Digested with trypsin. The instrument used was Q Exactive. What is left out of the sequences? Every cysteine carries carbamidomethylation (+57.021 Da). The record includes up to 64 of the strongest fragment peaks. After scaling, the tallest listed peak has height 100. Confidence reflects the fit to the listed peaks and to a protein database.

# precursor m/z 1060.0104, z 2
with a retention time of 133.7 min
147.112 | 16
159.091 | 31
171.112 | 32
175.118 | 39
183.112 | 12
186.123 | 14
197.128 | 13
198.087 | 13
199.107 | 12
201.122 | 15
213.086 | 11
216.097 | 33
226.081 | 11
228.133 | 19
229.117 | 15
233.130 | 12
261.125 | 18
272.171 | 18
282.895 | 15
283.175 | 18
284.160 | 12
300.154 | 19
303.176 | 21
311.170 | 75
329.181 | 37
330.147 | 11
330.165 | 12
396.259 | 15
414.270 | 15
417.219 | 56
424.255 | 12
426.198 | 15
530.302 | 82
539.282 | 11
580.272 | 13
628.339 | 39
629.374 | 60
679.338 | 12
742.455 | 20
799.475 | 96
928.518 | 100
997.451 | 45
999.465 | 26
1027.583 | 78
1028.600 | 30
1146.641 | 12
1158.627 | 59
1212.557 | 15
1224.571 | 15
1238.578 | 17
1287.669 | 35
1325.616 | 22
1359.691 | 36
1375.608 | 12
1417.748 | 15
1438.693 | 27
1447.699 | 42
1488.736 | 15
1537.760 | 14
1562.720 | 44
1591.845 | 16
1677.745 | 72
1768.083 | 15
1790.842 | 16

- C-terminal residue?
  It is arginine (R).

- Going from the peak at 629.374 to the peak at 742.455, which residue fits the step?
  The residue mass of leucine or isoleucine (L/I) is 113.084, which matches the gap of 113.081.

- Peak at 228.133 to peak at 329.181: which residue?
  Between the peaks lies a gap of 101.048, matching threonine (T), for which the residue mass is 101.048.

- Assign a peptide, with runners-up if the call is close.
  1. LGGTIDDCEMVEGLVLNQR: confident

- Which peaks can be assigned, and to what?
  b2+: 171.11
y1+: 175.12
int(GGT-H2O): 198.09
int(ID-CO): 201.12
int(GGT): 216.10
b3+: 228.13
int(ID): 229.12
int(EGL): 300.15
y2+: 303.18
b4-H2O+: 311.17
b4+: 329.18
int(TID): 330.17
y3+: 417.22
b5-H2O+: 424.26
y4+: 530.30
b6-H2O+: 539.28
y5+: 629.37
y6+: 742.46
y7+: 799.48
y8+: 928.52
y9+: 1027.58
y10+: 1158.63
y11+: 1287.67
y12+: 1447.70
y13+: 1562.72
y14+: 1677.75
y15+: 1790.84

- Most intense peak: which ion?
  The ion y8+ accounts for m/z 928.518: the last 8 residues (EGLVLNQR), charge 1+.

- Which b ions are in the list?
  b2, b3 and b4.

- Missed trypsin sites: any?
  None present.